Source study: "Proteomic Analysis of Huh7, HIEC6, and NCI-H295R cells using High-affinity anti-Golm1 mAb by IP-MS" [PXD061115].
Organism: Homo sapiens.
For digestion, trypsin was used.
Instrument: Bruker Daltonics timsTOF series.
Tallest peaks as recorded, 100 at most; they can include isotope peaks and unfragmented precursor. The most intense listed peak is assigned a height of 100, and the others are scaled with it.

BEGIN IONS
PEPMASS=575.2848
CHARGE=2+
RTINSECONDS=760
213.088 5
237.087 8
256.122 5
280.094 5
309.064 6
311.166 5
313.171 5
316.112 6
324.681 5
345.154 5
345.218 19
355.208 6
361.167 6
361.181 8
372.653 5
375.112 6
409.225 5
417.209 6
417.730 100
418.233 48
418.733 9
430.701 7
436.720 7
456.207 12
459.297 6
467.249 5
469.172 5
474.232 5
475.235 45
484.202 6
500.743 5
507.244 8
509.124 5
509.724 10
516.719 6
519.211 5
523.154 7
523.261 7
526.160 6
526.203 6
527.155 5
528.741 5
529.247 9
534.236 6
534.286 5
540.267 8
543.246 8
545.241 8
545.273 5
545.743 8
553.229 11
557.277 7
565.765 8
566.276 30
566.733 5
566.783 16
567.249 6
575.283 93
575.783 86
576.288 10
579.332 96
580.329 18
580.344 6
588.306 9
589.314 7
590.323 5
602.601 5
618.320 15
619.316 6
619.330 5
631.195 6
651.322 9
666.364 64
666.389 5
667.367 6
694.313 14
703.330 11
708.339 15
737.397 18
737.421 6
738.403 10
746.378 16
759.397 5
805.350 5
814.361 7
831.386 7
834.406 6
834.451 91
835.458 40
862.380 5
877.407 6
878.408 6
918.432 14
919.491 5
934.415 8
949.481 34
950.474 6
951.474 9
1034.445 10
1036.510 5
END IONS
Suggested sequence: (ac)-ASDPASPHIGR
P(correct): 85%
Other candidates: another sequence or form (prob. 15%)
Calculated monoisotopic mass: 1148.5574 Da | Mass error: -2.1 ppm | Share of listed intensity explained: 59% | Bonds covered: 8 of 10 | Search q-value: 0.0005 | Observed mass: 1148.555 Da | Order taken from the database: P7-H8, G10-R11
Fragment assignments:
345.218 → y3 +IGR
579.332 → y5 +PH
666.364 → y6 +S
737.397 → y7 +A
834.451 → y8 +P
417.730 → y8++
949.481 → y9 +D
1036.510 → y10 +S
316.112 → b3 +(ac)-ASD
484.202 → b5 +PA
805.350 → b8 +SPH
918.432 → b9 +I
324.681 → y6-H2O++
553.229 → b6-H2O
456.207 → a5
566.276 → precursor-H2O++
575.283 → precursor++
418.233 → y8++ M+1
418.733 → y8++ M+2
575.783 → precursor++ M+1
576.288 → precursor++ M+2
667.367 → y6 M+1
738.403 → y7 M+1
835.458 → y8 M+1